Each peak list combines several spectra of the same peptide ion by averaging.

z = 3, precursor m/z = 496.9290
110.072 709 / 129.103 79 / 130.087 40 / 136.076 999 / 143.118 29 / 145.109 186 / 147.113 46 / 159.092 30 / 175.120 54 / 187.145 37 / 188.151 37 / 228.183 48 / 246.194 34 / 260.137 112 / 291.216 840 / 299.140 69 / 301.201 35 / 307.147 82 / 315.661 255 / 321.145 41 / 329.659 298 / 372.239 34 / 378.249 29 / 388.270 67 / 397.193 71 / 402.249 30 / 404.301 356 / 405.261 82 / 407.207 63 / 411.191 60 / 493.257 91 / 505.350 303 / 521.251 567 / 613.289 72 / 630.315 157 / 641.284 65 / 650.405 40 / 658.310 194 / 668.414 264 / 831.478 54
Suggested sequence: [iTRAQ4plex]-DFNHYYTLK[iTRAQ4plex]
Est. probability: 99%
Elemental formula: C65[13C]6H101N15[15N]2O18 | Protein: Merozoite surface protein 1 (MSP1, Q8I0U8) | Residues: 584-592 | Protein's organism: Plasmodium falciparum
Peak annotations: 110.072: immonium H, 136.076: immonium Y, 145.109: whole tag, 260.137: b(1), 291.216: y(1), 321.145: b(4)-NH3²⁺, 329.659: b(4)²⁺, 404.301: y(2), 407.207: b(2), 411.191: b(5)²⁺, 493.257: a(3), 505.350: y(3), 521.251: b(3), 630.315: a(4), 641.284: b(4)-NH3, 650.405: y(4)-H2O, 658.310: b(4), 668.414: y(4), 831.478: y(5)

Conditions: The specimen is from Plasmodium falciparum. Fragmentation mode: HCD.